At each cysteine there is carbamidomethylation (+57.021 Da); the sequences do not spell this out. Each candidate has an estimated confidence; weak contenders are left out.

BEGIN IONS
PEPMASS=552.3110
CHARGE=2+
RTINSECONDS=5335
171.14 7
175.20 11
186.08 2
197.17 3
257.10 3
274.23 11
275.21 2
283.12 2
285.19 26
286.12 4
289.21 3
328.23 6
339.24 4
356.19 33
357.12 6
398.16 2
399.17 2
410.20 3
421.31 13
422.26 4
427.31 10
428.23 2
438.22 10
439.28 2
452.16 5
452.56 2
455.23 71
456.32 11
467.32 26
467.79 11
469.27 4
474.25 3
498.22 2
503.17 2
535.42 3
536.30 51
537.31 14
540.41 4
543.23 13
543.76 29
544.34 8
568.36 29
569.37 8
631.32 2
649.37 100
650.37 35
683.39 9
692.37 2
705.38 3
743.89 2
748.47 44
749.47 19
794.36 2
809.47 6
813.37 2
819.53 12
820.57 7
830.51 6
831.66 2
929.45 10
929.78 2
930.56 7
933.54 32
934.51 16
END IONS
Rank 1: AVNAVLDFVR [0.99]
PTMs: none
Molecular formula: C50H82N14O14
Precursor neutral mass: 1102.607 Da
Order not fixed by the main ion series: A1-V2
Matched peaks:
171.14: b2
175.20: y1
274.23: y2
285.19: b3
328.23: a4
339.24: b4-NH3
356.19: b4
357.12: b4 isotope
421.31: y3
422.26: y3 isotope
427.31: a5
438.22: b5-NH3
439.28: b5-NH3 isotope
455.23: b5
456.32: b5 isotope
467.32: y8++
536.30: y4
537.31: y4 isotope
540.41: a6
543.23: p-H2O++
568.36: b6
569.37: b6 isotope
631.32: y5-H2O
649.37: y5
650.37: y5 isotope
683.39: b7
748.47: y6
749.47: y6 isotope
813.37: b8-NH3
819.53: y7
820.57: y7 isotope
830.51: b8
831.66: b8 isotope
929.45: b9
933.54: y8
934.51: y8 isotope

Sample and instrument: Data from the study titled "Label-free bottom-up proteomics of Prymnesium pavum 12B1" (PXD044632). The sample originates from Prymnesium parvum. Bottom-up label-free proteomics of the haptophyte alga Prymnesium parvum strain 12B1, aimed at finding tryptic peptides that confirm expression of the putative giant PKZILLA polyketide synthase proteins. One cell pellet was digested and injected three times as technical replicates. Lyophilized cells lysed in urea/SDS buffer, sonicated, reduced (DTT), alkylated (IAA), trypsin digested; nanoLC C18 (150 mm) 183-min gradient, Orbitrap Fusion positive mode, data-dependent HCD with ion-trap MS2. Proteins were cut into peptides with trypsin. Mass spectrometer: Orbitrap Fusion. Fragmentation method: CID. Fragment tolerance: 0.5 m/z.